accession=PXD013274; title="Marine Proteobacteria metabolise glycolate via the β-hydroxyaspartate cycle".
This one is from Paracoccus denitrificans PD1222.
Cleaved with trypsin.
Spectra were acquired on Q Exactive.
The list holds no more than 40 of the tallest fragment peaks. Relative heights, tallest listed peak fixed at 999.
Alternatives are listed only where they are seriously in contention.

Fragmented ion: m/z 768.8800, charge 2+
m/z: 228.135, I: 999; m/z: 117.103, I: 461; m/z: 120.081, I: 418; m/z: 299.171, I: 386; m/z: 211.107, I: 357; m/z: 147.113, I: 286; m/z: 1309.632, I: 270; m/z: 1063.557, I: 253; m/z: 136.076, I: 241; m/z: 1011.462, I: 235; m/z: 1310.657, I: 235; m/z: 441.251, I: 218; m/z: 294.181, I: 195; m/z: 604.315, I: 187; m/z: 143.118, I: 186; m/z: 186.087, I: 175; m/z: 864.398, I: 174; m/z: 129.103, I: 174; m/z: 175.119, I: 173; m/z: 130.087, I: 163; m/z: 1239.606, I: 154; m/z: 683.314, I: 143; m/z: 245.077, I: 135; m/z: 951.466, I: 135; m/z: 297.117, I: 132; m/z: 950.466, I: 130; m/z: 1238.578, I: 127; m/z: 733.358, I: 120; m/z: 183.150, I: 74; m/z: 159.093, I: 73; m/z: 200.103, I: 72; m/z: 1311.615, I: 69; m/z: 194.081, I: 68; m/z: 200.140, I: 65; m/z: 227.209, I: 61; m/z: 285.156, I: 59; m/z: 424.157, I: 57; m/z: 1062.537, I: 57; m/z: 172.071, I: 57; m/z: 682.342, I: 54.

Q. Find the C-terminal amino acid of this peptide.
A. The residue is lysine (K).

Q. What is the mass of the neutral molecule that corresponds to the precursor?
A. (m/z − 1.00728) × 2 = 1535.745 Da.

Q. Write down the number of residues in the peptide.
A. Its length is 12 residues.

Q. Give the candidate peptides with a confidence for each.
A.
- VQANLFMEYFFK (99%)

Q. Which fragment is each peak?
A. {"Imm-F": 120.08, "y1-18": 129.10, "y1-17": 130.09, "Imm-Y": 136.08, "y1": 147.11, "internal-AN": 186.09, "internal-QA": 200.10, "a2": 200.14, "b2-17": 211.11, "b2": 228.14, "y2": 294.18, "b3": 299.17, "internal-MEY": 424.16, "y3": 441.25, "y4": 604.32, "y5": 733.36, "y6": 864.40, "y7": 1011.46, "y10": 1309.63}